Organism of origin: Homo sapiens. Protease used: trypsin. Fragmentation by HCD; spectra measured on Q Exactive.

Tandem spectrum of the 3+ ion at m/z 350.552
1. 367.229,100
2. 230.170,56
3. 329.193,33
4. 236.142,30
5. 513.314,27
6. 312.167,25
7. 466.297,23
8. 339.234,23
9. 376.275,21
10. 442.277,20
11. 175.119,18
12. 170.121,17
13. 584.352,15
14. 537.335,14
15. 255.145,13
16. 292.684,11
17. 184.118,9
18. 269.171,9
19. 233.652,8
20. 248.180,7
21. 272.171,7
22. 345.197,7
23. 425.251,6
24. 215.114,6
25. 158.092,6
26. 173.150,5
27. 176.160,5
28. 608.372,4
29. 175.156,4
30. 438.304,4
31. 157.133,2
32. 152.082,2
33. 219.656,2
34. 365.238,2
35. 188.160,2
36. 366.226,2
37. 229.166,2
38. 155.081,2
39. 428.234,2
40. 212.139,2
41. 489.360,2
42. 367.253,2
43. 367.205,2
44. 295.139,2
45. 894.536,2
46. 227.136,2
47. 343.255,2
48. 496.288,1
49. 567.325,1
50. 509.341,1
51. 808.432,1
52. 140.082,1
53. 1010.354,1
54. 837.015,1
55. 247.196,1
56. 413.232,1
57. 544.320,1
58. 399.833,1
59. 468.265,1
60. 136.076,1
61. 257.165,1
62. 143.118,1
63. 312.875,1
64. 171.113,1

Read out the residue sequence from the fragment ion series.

With m/z 350.552 and charge 3+, the precursor has a neutral mass of 1048.634 Da.

Stepping through the y ions from the C-terminus, beginning from water plus a proton (19.018):
y1 175.119: +156.101 = R
y2 272.171: +97.052 = P
y3 329.193: +57.022 = G
y4 442.277: +113.084 = L/I
y5 513.314: +71.037 = A
y6 584.352: +71.038 = A
Step from the final y ion to the whole peptide (MH+): 465.29 = perhaps H + V, after taking off the terminal +229.16 (order unknown)

b ions read from the N-terminal end; the starting point is a proton (1.007):
b1 367.229: +366.222 = H with the terminal +229.16
b2 466.297: +99.068 = V
b3 537.335: +71.038 = A
b4 608.372: +71.037 = A

matched_peptide = (tmt)-HVAAIGPR; calculated_mass = 1048.634 Da. Telling L from I takes more than these masses.

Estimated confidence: 0.99
What each peak is:
* 367.229 = b1
* 230.170 = whole tag
* 329.193 = y3
* 513.314 = y5
* 312.167 = y3-NH3
* 466.297 = b2
* 339.234 = a1
* 442.277 = y4
* 175.119 = y1
* 584.352 = y6
* 537.335 = b3
* 255.145 = y2-NH3
* 184.118 = b1^2+
* 269.171 = b3^2+
* 233.652 = b2^2+
* 272.171 = y2
* 425.251 = y4-NH3
* 158.092 = y1-NH3
* 608.372 = b4
* 438.304 = a2
* 155.081 = internal GP
* 496.288 = y5-NH3
* 567.325 = y6-NH3
* 509.341 = a3
* 143.118 = internal VA-CO
* 171.113 = internal VA